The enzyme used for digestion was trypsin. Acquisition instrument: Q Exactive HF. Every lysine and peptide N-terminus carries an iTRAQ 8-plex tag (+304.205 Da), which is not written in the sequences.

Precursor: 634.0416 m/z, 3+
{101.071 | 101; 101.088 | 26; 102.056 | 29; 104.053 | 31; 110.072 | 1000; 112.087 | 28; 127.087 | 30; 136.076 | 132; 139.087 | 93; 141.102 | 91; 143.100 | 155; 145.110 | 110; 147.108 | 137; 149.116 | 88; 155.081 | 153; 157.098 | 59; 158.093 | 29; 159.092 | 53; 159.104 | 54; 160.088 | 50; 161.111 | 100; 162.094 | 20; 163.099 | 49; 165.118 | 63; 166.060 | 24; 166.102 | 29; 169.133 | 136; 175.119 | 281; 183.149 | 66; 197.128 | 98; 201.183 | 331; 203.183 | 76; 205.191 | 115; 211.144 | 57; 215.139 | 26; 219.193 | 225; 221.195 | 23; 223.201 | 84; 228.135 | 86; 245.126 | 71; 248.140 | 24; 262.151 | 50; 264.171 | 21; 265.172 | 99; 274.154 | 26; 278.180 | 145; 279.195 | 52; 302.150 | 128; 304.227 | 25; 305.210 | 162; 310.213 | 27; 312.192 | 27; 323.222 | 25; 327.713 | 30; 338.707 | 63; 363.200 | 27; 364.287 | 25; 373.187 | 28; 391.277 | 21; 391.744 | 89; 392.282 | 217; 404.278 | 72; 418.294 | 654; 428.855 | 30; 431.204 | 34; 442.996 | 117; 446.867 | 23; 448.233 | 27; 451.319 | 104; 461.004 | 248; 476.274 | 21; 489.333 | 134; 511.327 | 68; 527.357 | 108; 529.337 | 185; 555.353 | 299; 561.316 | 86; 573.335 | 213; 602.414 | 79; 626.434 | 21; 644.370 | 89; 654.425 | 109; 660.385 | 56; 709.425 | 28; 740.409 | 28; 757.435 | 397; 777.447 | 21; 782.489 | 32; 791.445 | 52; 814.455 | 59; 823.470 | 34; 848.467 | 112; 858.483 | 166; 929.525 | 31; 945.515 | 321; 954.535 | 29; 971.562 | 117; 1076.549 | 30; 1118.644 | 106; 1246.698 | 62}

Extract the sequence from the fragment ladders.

The neutral mass is 1899.103 Da for the 3+ precursor at m/z 634.0416.

The y-ion series, read from the C-terminus, with a start of 19.018 (water plus a proton):
y1 175.119: +156.101 = R
y2 262.151: +87.032 = S
y3 448.233: +186.082 = W
y4 561.316: +113.083 = L/I
y5 660.385: +99.069 = V
y6 757.435: +97.050 = P
y7 858.483: +101.048 = T
y8 971.562: +113.079 = L/I
y9 1118.644: +147.082 = F
y10 1246.698: +128.054 = Q
MH+ exceeds the last y ion by 653.41, corresponding to unidentified residues

b series, N-terminal end first, starting from the mass of a proton (1.007):
b1 418.294: +417.287 = L/I with the terminal +304.21
b2 555.353: +137.059 = H
b3 654.425: +99.072 = V
b4 782.489: +128.064 = Q

LHVQFLTPVLWSR is the matched peptide, and its calculated mass is 1899.104 Da. Note that the steps do not separate L from I.

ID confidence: 0.99
Peak identities:
* 175.12 = y1
* 262.15 = y2
* 448.23 = y3
* 561.32 = y4
* 660.39 = y5
* 757.44 = y6
* 858.48 = y7
* 971.56 = y8
* 1118.64 = y9
* 1246.70 = y10
* 418.29 = b1
* 555.35 = b2
* 278.18 = b2++
* 654.43 = b3
* 327.71 = b3++
* 782.49 = b4
* 391.74 = b4++
* 158.09 = y1-NH3
* 245.13 = y2-NH3
* 431.20 = y3-NH3
* 740.41 = y6-NH3
* 954.54 = y8-NH3
* 527.36 = a2
* 626.43 = a3
* 169.13 = internal-PV-CO
* 197.13 = internal-PV
* 215.14 = internal-LT
* 228.14 = internal-VQ
* 310.21 = internal-PVL
* 312.19 = internal-LTP
* 101.07 = imm Q
* 110.07 = imm H
* 112.09 = imm R-NH3
* 159.09 = imm W
* 305.21 = tag ion